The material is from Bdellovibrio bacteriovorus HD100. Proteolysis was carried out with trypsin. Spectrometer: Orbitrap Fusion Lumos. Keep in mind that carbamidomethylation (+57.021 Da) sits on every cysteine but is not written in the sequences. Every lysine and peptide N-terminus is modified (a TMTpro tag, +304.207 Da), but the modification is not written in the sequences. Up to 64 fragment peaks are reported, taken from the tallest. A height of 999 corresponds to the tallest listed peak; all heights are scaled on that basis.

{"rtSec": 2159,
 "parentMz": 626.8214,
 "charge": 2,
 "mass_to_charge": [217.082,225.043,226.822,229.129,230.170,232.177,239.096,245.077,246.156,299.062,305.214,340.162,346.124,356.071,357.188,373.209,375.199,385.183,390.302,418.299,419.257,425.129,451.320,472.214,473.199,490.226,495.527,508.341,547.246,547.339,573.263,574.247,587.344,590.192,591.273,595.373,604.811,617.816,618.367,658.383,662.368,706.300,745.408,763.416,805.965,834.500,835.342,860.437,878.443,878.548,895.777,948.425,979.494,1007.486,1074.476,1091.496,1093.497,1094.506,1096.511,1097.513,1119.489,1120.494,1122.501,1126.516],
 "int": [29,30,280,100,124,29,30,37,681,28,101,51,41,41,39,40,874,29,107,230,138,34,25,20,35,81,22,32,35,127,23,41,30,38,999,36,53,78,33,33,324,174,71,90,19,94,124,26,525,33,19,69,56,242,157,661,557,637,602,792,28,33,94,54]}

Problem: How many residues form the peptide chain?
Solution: A total of 8 residues.

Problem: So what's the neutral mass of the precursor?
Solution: 1251.628 Da, the result of (m/z minus 1.00728) times 2.

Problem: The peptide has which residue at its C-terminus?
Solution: R, that is, arginine.

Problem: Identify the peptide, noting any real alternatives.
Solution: IEDTDEAR 0.99

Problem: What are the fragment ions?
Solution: 217.082 = internal DT, 229.129 = y2-NH3, 245.077 = internal ED, 246.156 = y2, 305.214 = intact tag, 346.124 = internal EDT, 357.188 = y3-H2O, 375.199 = y3, 390.302 = a1, 418.299 = b1, 472.214 = y4-H2O, 473.199 = y4-NH3, 490.226 = y4, 547.339 = b2, 573.263 = y5-H2O, 574.247 = y5-NH3, 591.273 = y5, 617.816 = prec-H2O 2+, 662.368 = b3, 706.300 = y6, 745.408 = b4-H2O, 763.416 = b4, 835.342 = y7, 860.437 = b5-H2O, 878.443 = b5, 979.494 = a6, 1007.486 = b6
Likely interfering peptide: NPAASGK, 2+, precursor 626.88. Ions: 451.320 = y1, 508.341 = y2, 587.344 = b3, 595.373 = y3, 658.383 = b4, 834.500 = y6